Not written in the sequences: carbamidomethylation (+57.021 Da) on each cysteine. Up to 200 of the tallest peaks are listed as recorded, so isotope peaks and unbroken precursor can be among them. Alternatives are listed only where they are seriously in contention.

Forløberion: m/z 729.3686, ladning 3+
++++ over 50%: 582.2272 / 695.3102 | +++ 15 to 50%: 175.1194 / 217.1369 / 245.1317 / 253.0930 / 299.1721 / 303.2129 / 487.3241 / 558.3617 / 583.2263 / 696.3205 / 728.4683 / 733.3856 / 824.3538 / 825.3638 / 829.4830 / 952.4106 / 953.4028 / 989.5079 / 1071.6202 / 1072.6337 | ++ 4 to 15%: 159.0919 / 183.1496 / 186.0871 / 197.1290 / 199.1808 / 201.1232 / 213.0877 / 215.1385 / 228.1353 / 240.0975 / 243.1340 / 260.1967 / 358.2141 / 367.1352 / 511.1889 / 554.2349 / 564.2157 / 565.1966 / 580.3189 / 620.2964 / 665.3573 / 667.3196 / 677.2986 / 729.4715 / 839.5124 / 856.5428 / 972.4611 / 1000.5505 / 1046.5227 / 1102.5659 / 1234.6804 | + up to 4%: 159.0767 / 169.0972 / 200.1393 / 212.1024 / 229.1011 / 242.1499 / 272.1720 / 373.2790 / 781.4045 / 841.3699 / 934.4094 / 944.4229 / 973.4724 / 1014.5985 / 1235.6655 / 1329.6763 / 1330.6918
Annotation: 260.1967 = y2 +LK, 373.2790 = y3 +L, 487.3241 = y4 +N, 558.3617 = y5 +A, 1014.5985 = y10, 1071.6202 = y11 +G, 1234.6804 = y12 +Y, 253.0930 = b2 +DH, 367.1352 = b3 +N, 511.1889 = b5 +SG, 582.2272 = b6 +A, 695.3102 = b7 +L, 824.3538 = b8 +E, 952.4106 = b9 +Q, 564.2157 = b6-H2O, 565.1966 = b6-NH3, 677.2986 = b7-H2O, 934.4094 = b9-H2O, 554.2349 = a6, 667.3196 = a7, 159.0767 = internal-GT, 186.0871 = internal-QG, 200.1393 = internal-NL-CO, 215.1385 = internal-LE-CO, 228.1353 = internal-NL, 242.1499 = internal-GAL, 243.1340 = internal-LE, 299.1721 = internal-QGL, 583.2263 = b6 isotope, 825.3638 = b8 isotope
Peptide matches: {"DHNSGALEQYGGTQGLANLLK": 0.99}
Mods: none
Calculated monoisotopic mass: 2185.0764 Da
Mass error: +3.5 ppm
Bond coverage: 13 of 20

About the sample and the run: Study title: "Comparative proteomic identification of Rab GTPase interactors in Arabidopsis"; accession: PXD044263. Derived from Arabidopsis thaliana. Conditions of this sample: strain: Col-0; material: roots; treatment: naphthyl acetic acid; dose: 5 µM; time: 3 days after treatment (17 days growth); medium: 0.3x Murashige and Skoog, 1% sucrose, liquid; extract: anti-GFP co-immunoprecipitation of crosslinked microsomes. Cleavage enzyme: trypsin. Tandem mass spectra were obtained on Q Exactive.